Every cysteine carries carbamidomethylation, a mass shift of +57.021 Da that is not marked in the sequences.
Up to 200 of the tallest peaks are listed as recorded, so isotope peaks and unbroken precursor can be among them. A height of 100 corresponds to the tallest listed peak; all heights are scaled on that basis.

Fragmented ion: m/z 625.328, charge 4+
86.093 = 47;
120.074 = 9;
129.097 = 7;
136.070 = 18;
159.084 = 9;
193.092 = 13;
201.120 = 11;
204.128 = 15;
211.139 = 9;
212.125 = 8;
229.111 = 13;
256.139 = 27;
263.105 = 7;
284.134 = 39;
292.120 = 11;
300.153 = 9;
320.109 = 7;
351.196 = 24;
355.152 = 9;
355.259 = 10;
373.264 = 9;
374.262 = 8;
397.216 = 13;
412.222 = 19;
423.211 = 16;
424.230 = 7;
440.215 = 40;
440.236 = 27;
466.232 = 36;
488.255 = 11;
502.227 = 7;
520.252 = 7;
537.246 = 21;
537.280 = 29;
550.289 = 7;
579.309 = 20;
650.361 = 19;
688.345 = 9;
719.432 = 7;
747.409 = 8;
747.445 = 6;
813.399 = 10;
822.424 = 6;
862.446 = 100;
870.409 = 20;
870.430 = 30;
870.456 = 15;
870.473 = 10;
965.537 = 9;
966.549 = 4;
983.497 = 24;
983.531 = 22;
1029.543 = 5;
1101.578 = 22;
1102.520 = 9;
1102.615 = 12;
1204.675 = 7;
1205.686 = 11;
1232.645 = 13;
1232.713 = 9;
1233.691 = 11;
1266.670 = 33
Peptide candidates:
1. RPGEPPLDLGSIPWLGYALDFGK (confidence 0.90)
Formula: C118H176N28O32; Intensity explained: 38%; Cleavages seen: 10 of 22; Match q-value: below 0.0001; From protein: Prostacyclin synthase (PTGIS, Q16647); Residues: 26-48; Taxon: Homo sapiens; Neutral mass: 2497.283 Da
Labelled peaks: 423.211 -> b8-NH3²⁺ | 466.232 -> y4 | 520.252 -> b5-NH3 | 537.280 -> b5 | 579.309 -> y5 | 650.361 -> y6 | 688.345 -> internal-PWLGYA | 747.409 -> b7 | 813.399 -> y7 | 862.446 -> b8 | 870.430 -> y8 | 983.531 -> y9 | 1101.578 -> b11-H2O | 1204.675 -> a12 | 1232.645 -> b12 | 1266.670 -> y11

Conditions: The analysed material came from Homo sapiens. The digestion used trypsin. Which instrument? TripleTOF 5600.